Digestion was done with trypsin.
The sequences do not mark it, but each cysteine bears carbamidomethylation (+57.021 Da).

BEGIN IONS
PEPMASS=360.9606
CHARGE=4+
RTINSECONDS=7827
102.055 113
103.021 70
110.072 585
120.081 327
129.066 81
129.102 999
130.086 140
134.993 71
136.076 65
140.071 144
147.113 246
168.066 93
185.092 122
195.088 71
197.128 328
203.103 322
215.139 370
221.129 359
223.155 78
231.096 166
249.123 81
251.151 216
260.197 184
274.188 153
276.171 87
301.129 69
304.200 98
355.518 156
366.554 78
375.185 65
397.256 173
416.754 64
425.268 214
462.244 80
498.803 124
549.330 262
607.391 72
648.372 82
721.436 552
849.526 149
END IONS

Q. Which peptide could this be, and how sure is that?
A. TEITFKGGPIHLK
Probability correct: 99%

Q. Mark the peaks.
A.
102.06	E immonium
110.07	H immonium
120.08	F immonium
129.10	y1-H2O
130.09	y1-NH3
147.11	y1
197.13	int IT-H2O
203.10	a2
215.14	int IT
221.13	int TF-CO
223.16	int IH-CO
231.10	b2
249.12	int TF
251.15	int IH
260.20	y2
276.17	int FK
304.20	y5(2+)
366.55	y10(3+)
397.26	y3
416.75	y8-NH3(2+)
425.27	y8(2+)
498.80	y9(2+)
549.33	y10(2+)
607.39	y5
721.44	y7
849.53	y8

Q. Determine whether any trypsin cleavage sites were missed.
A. It contains 1, located after K6.